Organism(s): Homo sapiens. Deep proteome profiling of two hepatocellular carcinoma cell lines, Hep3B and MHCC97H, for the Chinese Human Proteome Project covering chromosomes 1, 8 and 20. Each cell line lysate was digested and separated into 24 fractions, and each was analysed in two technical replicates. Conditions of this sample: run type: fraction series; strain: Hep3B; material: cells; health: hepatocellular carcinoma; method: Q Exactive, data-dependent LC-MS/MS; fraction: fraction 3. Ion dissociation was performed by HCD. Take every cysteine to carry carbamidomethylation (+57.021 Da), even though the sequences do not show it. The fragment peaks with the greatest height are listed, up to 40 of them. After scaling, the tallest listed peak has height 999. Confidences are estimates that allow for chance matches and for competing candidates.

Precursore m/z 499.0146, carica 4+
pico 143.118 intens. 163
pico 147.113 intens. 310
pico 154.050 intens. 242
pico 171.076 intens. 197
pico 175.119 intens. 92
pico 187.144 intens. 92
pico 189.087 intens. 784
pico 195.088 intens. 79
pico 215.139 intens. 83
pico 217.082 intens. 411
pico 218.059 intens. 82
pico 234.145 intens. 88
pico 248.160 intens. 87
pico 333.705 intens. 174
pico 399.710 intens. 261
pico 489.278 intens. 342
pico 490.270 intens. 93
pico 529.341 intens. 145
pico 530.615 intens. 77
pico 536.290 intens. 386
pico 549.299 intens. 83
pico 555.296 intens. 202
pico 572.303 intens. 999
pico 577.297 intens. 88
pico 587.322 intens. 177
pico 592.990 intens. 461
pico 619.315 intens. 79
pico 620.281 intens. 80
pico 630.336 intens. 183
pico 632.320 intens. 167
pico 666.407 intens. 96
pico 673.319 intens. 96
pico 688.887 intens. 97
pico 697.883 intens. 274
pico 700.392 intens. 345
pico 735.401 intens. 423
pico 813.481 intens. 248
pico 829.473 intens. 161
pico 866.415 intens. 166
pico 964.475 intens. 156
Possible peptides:
- SELGHSLNENVLKPAQEK 99%
PTMs: none
Chemical formula: C85H141N25O30
Monoisotopic mass: 1992.0276 Da
Share of listed intensity explained: 54%
Taxon: Homo sapiens
Measured neutral mass: 1992.029 Da
Annotated peaks:
147.113 → y(1)
189.087 → a(2)
195.088 → int. GH
217.082 → b(2)
530.615 → b(15)+++
536.290 → y(14)+++
555.296 → y(15)+++
572.303 → y(5)
592.990 → y(16)+++
700.392 → y(6)
735.401 → y(13)++
813.481 → y(7)